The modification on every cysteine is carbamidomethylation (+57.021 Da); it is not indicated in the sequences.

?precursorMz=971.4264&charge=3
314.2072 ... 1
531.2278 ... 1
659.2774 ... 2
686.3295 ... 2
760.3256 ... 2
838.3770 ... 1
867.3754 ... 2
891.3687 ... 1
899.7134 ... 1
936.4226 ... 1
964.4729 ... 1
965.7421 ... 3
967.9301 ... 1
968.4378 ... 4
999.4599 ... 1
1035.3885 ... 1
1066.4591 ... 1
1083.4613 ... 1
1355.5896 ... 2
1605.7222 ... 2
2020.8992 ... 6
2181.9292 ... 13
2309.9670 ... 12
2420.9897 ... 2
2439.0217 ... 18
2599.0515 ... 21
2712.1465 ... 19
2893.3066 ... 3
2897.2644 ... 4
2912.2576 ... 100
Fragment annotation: y17++ at 967.9301, y19 at 2181.9292, y21 at 2439.0217, y22 at 2599.0515, y23 at 2712.1465, b3 at 314.2072, b7 at 891.3687, prec-NH3+++ at 965.7421, prec at 2912.2576
Ranked matches:
#1 SILCQECSPYAAHLYDAEDANTPMR (confidence 0.90)
Modified residues: only the fixed ones; Intensity explained: 77%

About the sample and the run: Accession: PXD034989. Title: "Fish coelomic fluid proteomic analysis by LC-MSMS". Protein cleavage by trypsin. Acquired on timsTOF Pro.